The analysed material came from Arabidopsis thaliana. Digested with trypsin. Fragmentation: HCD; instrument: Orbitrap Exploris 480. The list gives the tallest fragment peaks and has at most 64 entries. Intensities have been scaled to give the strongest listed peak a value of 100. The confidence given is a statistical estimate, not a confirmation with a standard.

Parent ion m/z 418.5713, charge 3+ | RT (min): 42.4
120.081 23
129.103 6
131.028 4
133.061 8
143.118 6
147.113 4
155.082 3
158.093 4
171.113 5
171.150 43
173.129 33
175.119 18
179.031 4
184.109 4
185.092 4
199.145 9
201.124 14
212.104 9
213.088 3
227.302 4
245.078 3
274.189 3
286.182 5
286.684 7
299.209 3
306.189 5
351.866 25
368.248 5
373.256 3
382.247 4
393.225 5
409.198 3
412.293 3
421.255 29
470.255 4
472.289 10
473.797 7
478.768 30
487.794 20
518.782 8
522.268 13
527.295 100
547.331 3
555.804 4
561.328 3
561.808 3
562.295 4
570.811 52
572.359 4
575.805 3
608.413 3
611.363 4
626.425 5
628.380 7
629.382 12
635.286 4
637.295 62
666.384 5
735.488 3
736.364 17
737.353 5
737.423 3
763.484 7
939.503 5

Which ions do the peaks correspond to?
[(158.093, "y1-NH3"), (173.129, "a2"), (175.119, "y1"), (185.092, "internal SP"), (201.124, "b2"), (213.088, "internal PD"), (306.189, "y5-NH3 2+"), (351.866, "y9 3+"), (421.255, "y7 2+"), (470.255, "y8-NH3 2+"), (472.289, "y4"), (478.768, "y8 2+"), (518.782, "y9-NH3 2+"), (527.295, "y9 2+"), (561.808, "y10-H2O 2+"), (562.295, "y10-NH3 2+"), (570.811, "y10 2+"), (611.363, "y5-NH3"), (939.503, "y8-NH3")]

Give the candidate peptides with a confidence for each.
ISPDNVRPLSR
Reliability: 99%
Other candidates: n/a